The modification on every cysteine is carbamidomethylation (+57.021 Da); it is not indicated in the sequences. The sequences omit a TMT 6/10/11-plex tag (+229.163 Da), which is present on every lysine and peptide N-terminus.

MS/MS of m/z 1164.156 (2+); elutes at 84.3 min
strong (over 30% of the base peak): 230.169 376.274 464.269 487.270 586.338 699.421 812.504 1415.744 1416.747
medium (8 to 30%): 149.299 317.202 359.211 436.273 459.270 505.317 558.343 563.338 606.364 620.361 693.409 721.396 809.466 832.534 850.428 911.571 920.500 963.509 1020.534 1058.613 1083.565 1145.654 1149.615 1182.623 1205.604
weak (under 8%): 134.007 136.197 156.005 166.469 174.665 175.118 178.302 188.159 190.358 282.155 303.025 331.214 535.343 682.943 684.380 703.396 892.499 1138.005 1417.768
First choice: SFVGTAQYVSPELLTEK (confidence 0.90)
Modifications: only the fixed ones | Calculated monoisotopic mass: 2326.2826 Da | Matched intensity: 39% | Bonds covered: 13 of 16 | Measured neutral mass: 2326.297 Da | Cleavage: one end was not made by the enzyme
Fragment matches: cleaved tag at 230.169 | y_1 at 376.274 | b_2 at 464.269 | y_2 at 505.317 | b_1 at 317.202 | b_3 at 563.338 | b_7 at 920.500 | y_8 at 1145.654 | y_7 at 1058.613 | b_4 at 620.361 | b_8 at 1083.565 | b_5 at 721.396 | y_3 at 606.364 | a_2 at 436.273 | b_9 at 1182.623 | y_5 at 832.534 | a_5 at 693.409 | a_3 at 535.343 | b_5-H2O at 703.396
Probably co-isolated: EQVLLVPLGQGLGCQEK/2 at m/z 1163.66, with b_2 at 487.270 | b_3 at 586.338 | b_4 at 699.421 | b_5 at 812.504 | y_5 at 850.428 | b_6 at 911.571 | y_6 at 963.509 | y_7 at 1020.534 | y_9 at 1205.604 | y_11 at 1415.744

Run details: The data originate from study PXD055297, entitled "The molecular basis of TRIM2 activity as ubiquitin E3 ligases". Species in the dataset: Homo sapiens and Mus musculus. Enzymatic digestion was performed using trypsin. The peptide ions were fragmented by HCD.